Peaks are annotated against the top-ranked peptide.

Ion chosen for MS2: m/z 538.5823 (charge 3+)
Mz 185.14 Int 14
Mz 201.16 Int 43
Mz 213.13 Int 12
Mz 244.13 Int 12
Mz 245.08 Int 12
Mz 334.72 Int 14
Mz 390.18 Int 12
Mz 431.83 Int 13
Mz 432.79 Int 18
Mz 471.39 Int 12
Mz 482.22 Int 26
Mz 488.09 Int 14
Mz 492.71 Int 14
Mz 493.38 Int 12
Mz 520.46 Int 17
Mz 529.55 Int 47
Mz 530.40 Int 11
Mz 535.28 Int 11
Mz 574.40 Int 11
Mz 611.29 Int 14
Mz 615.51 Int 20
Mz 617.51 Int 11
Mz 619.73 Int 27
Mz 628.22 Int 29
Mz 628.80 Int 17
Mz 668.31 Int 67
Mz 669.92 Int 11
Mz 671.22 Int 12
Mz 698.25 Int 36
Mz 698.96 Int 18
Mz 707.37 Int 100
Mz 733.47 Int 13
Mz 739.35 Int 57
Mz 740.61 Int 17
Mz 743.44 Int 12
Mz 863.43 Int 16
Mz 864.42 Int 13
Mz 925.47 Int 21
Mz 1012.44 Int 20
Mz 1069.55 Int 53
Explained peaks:
* 611.29 = y5
* 668.31 = y6 +G
* 334.72 = y6²⁺
* 739.35 = y7 +A
* 925.47 = y8 +W
* 1012.44 = y9 +S
* 1069.55 = y10 +G
* 535.28 = y10²⁺
* 628.22 = y11²⁺ +W
* 707.37 = y13²⁺ +GT
* 201.16 = b2 +SL
* 244.13 = y2-H2O
* 669.92 = y12-H2O²⁺
* 493.38 = b10-H2O²⁺
Suggested sequence: SLGTWGSWAGPDHDK 0.99
PTMs: none
Formula: C72H100N20O23
Calculated mass: 1612.7270 Da
Share of listed intensity explained: 51%
Protein match: Glucosidase 2 subunit beta (Prkcsh, O08795)
Precursor neutral mass: 1612.725 Da
Peptide ends: one end was not made by the enzyme
Order not fixed by the main ion series: S1-L2, G3-T4, P11-K15

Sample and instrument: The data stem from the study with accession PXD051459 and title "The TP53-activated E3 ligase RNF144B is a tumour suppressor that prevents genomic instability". The sample originates from Mus musculus. The study asks which proteins the TP53 target E3 ubiquitin ligase RNF144B controls during suppression of transformation. Oncogene-expressing (E1A and HRas G12V) mouse embryonic fibroblasts carrying a control shRNA against Renilla luciferase or an shRNA against Rnf144b were compared by label-free steady-state proteomics in three biological replicates each. Recorded for this sample: material: oncogene-expressing (E1A, HRas G12V) mouse embryonic fibroblasts; genotype: control shRNA (Renilla); medium: DMEM with 10% FBS. Protease: trypsin. Instrument: Orbitrap Eclipse; fragmentation: HCD. Fragment m/z values are accurate only to about 0.5.